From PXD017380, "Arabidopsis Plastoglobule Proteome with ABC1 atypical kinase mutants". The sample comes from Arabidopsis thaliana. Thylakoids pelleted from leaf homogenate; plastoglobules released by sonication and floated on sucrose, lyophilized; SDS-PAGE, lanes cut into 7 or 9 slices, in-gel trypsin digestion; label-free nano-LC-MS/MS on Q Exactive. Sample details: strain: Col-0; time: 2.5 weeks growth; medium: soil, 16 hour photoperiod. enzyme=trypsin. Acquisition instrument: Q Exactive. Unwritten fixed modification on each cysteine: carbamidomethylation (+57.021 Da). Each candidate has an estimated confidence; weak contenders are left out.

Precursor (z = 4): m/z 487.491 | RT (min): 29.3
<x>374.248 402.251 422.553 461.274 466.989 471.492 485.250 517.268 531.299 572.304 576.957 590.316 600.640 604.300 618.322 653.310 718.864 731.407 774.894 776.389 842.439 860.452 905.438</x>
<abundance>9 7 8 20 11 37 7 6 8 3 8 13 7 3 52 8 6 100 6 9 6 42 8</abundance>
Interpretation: M[Oxidation]AYQEKFKEWESAGVK (prob. 90%)
Mods: oxidation on M1
Chemical formula: C88H131N21O27S
Explained intensity: 30%
Backbone bonds with an ion: 7 of 15
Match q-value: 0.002
Protein match: F9L1.8 protein (FNRL, Q9XI55)
Residues: 213-228
Organism: Arabidopsis thaliana
Precursor neutral mass: 1945.935 Da
Labelled peaks:
m/z 461.274: y5
m/z 590.316: y6 +E
m/z 776.389: y7 +W
m/z 905.438: y8 +E
m/z 517.268: y9++ +K
m/z 576.957: y14+++
m/z 600.640: y15+++ +A
m/z 572.304: y6-H2O
m/z 774.894: y13-NH3++
m/z 471.492: prec-CH4SO++++